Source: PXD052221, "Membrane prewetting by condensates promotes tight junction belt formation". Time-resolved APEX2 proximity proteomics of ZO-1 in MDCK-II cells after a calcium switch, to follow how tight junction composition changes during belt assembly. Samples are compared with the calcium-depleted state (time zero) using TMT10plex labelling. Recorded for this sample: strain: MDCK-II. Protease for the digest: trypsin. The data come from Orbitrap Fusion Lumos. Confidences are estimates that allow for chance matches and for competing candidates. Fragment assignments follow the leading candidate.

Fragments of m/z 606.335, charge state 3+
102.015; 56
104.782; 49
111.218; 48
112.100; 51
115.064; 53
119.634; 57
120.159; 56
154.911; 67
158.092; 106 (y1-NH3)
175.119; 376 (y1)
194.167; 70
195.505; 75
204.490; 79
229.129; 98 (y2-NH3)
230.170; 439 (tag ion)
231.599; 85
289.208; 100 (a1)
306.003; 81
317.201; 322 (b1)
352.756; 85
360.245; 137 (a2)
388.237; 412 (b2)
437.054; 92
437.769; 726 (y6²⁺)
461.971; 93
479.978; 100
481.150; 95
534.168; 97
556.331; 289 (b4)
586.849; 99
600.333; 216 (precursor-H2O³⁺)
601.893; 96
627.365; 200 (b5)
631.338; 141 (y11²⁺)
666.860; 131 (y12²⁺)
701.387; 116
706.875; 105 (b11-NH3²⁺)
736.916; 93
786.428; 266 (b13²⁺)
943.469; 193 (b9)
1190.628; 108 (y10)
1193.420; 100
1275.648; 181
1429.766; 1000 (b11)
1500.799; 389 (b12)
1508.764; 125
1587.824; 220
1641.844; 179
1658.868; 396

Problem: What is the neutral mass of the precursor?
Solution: In daltons, 1815.983, from (m/z − 1.00728) × 3.

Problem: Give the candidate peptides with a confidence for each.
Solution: {"(tmt)-SAPAASGGDK(tmt)EAAAR": 0.99}

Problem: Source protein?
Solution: PDZ domain-containing protein (A0A8C0S9N3), residues 154 to 168; it is shared, with other genes numbering 4.